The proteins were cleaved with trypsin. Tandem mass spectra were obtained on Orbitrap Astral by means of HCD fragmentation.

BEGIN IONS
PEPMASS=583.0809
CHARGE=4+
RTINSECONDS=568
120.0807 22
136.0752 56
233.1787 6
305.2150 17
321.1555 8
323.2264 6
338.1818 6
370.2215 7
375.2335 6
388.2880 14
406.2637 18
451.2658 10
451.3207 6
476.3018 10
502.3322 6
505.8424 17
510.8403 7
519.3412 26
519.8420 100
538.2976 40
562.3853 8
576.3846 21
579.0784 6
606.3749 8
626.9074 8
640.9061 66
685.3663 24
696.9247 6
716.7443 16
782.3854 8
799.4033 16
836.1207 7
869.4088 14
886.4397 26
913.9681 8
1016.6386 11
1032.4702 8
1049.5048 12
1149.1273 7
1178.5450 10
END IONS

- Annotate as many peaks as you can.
  519.8420 b4^2+, 640.9061 b6^2+, 136.0752 Y immonium, 538.2976 y4, 886.4397 y7, 519.3412 b2, 685.3663 y5, 120.0807 F immonium, 576.3846 b5^2+, 406.2637 b1, 305.2150 cleaved tag, 716.7443 b13^3+, 799.4033 y6, 869.4088 y7-17, 1049.5048 y8, 1178.5450 y9, 451.2658 y3, 1032.4702 y8-17, 606.3749 b3, 782.3854 y6-17, 321.1555 y2-17, 510.8403 b4-18^2+, 338.1818 y2

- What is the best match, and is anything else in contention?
  [TMTpro]-TISK[TMTpro]LEYSNFSIRY [99%]

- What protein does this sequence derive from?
  Acylphosphatase-2 (ACYP2, P14621), residues 86 to 99.

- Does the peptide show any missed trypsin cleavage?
  missed=2; after K4 and R13.